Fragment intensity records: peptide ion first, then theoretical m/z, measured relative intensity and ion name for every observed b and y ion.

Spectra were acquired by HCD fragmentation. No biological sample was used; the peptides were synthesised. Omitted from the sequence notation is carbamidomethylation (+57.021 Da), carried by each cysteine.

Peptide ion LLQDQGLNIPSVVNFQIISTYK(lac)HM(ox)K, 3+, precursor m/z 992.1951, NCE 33
[
(1272.689, 11) (b22(2+))
(1208.634, 12) (y9)
(1095.550, 23) (y8)
(995.552, 10) (b9)
(990.517, 21) (y16(2+))
(982.466, 19) (y7)
(882.468, 8) (b8)
(655.341, 9) (b6)
(355.234, 15) (b3)
(294.148, 6) (y2)
(227.175, 100) (b2)
(147.113, 21) (y1)
]

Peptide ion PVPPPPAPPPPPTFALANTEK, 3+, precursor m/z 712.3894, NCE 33
[
(1382.731, 16) (y13)
(1285.679, 46) (y12)
(1188.626, 53) (y11)
(1091.573, 45) (y10)
(994.520, 11) (y9)
(921.493, 5) (y18(2+))
(893.473, 12) (y8)
(872.967, 6) (y17(2+))
(753.429, 6) (b8)
(746.404, 18) (y7)
(740.396, 24) (y14(2+))
(691.869, 35) (y13(2+))
(675.367, 11) (y6)
(656.377, 100) (b7)
(643.343, 37) (y12(2+))
(594.817, 47) (y11(2+))
(562.283, 14) (y5)
(546.290, 8) (y10(2+))
(491.246, 7) (y4)
(488.287, 10) (b5)
(391.234, 8) (b4)
(294.181, 7) (b3)
(276.155, 4) (y2)
(197.128, 17) (b2)
(147.113, 10) (y1)
]

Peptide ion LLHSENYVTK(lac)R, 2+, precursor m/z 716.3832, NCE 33
[
(1205.591, 20) (y9)
(1068.532, 100) (y8)
(981.500, 32) (y7)
(852.457, 22) (y6)
(738.414, 7) (y5)
(659.841, 6) (y10(2+))
(603.299, 70) (y9(2+))
(580.309, 1) (b5)
(575.351, 11) (y4)
(476.283, 7) (y3)
(451.266, 3) (b4)
(375.235, 2) (y2)
(364.234, 27) (b3)
(227.175, 3) (b2)
(175.119, 18) (y1)
]

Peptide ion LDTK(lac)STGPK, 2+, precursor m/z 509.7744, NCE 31
[
(905.457, 93) (y8)
(790.430, 100) (y7)
(689.383, 52) (y6)
(530.282, 7) (b4)
(489.267, 76) (y5)
(453.232, 11) (y8(2+))
(402.235, 14) (y4)
(395.719, 32) (y7(2+))
(345.195, 4) (y6(2+))
(301.187, 37) (y3)
(244.166, 40) (y2)
(229.118, 76) (b2)
(147.113, 66) (y1)
]

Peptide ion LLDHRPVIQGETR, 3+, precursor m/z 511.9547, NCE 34
[
(944.568, 1) (b8)
(899.495, 18) (y8)
(831.484, 3) (b7)
(802.442, 2) (y7)
(710.886, 22) (y12(2+))
(703.373, 6) (y6)
(654.344, 42) (y11(2+))
(635.362, 2) (b5)
(629.849, 1) (b11(2+))
(596.831, 100) (y10(2+))
(590.289, 13) (y5)
(565.327, 1) (b10(2+))
(536.817, 1) (b9(2+))
(528.301, 8) (y9(2+))
(479.261, 2) (b4)
(472.787, 2) (b8(2+))
(462.231, 11) (y4)
(450.251, 1) (y8(2+))
(416.245, 5) (b7(2+))
(405.209, 1) (y3)
(366.711, 1) (b6(2+))
(352.190, 1) (y6(2+))
(342.202, 1) (b3)
(318.185, 1) (b5(2+))
(295.648, 1) (y5(2+))
(276.167, 19) (y2)
(240.134, 2) (b4(2+))
(227.175, 5) (b2)
(175.119, 7) (y1)
]

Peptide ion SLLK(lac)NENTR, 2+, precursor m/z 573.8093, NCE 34
[
(946.495, 84) (y7)
(833.411, 100) (y6)
(757.409, 2) (b6)
(633.295, 94) (y5)
(530.293, 31) (y8(2+))
(519.252, 18) (y4)
(473.751, 11) (y7(2+))
(417.209, 12) (y6(2+))
(390.210, 14) (y3)
(314.207, 17) (b3)
(276.167, 4) (y2)
(201.123, 52) (b2)
(175.119, 19) (y1)
]